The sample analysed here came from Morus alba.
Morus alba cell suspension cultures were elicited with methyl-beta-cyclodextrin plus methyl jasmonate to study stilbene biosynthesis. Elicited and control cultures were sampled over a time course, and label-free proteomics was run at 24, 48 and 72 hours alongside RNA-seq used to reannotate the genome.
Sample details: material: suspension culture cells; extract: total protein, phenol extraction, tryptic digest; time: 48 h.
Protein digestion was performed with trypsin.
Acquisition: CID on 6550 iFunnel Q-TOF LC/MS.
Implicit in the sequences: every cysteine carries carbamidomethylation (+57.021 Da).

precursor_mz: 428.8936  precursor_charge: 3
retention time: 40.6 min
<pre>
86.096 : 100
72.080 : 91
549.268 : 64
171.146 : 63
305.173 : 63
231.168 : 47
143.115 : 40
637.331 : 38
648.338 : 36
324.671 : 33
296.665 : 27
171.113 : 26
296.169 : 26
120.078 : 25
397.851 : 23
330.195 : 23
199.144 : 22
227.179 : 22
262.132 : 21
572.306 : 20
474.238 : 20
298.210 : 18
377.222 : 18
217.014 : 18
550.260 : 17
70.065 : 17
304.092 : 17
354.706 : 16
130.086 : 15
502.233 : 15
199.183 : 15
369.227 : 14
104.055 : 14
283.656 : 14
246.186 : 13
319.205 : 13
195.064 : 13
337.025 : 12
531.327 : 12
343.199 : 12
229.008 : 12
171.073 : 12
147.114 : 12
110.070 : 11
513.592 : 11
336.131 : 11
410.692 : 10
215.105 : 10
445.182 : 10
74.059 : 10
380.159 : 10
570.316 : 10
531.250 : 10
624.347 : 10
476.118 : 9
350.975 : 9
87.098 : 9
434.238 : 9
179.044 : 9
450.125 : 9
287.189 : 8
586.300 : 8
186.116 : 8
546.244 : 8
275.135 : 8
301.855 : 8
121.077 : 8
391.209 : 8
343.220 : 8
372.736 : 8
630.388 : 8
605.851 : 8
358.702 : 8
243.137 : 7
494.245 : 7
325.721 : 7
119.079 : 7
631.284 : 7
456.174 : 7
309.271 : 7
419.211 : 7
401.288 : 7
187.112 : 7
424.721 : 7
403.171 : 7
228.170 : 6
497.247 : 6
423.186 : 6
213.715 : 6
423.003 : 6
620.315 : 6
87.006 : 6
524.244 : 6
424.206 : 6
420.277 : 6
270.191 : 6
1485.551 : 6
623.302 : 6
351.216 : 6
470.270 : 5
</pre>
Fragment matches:
V immonium	72.08
y1++	74.06
L/I immonium	86.10
M immonium	104.06
H immonium	110.07
y1-NH3	130.09
y1	147.11
b2	171.11
y2-H2O	228.17
y2	246.19
y5++	275.14
y6++	324.67
y3	377.22
y4	434.24
b5	524.24
y5-H2O	531.25
y5	549.27
y11++	586.30
b6	637.33
y6	648.34
Assignment: LGHDTIVDGMVK, very high, 99%
Modifications: none; Mass error: +3.6 ppm; Cleavages seen: 9 of 11; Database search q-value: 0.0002; Observed mass: 1283.659 Da; Order not shown by the fragments: H3-T5